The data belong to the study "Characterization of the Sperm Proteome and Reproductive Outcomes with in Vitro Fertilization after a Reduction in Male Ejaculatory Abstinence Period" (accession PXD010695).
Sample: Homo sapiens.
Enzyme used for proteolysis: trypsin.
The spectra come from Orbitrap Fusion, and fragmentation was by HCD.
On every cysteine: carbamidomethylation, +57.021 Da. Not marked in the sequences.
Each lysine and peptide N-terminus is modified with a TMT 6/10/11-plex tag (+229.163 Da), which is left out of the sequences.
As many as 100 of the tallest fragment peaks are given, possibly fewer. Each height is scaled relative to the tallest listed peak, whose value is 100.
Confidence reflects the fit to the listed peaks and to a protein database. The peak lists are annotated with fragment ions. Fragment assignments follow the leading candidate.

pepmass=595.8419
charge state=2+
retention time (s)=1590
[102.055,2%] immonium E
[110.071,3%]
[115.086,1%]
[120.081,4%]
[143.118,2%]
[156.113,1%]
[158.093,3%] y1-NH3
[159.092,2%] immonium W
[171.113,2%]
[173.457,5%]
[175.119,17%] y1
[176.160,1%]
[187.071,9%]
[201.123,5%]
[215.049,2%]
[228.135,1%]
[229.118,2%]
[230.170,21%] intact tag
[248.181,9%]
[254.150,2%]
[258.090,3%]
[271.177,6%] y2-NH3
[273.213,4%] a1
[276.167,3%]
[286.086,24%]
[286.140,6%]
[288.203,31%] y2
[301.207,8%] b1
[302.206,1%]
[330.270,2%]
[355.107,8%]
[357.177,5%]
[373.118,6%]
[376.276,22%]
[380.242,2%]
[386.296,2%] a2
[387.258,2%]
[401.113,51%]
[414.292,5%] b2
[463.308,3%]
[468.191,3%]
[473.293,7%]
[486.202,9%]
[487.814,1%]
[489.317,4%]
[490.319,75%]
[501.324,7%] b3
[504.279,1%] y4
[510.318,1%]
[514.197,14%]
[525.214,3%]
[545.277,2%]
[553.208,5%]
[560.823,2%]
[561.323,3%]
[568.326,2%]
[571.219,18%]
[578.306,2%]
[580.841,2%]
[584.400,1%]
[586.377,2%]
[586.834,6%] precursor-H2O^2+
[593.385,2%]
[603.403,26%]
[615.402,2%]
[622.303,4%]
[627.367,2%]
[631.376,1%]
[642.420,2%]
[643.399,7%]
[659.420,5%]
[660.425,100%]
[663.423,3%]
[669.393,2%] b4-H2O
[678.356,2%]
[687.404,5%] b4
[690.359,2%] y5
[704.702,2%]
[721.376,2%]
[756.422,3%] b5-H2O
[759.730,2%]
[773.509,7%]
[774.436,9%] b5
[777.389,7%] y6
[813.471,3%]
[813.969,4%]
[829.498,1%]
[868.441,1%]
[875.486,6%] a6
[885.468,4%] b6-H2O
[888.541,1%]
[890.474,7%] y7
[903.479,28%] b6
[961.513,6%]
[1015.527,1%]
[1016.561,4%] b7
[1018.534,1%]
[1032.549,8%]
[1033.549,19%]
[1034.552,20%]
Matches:
  ALSWSELR, 0.99
Modifications: only the fixed ones
Chemical formula: C51[13C]4H88N13[15N]O15
Error: +2.9 ppm
Bonds covered: 7 of 7
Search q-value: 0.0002
Measured neutral mass: 1189.669 Da
Order not shown by the fragments: none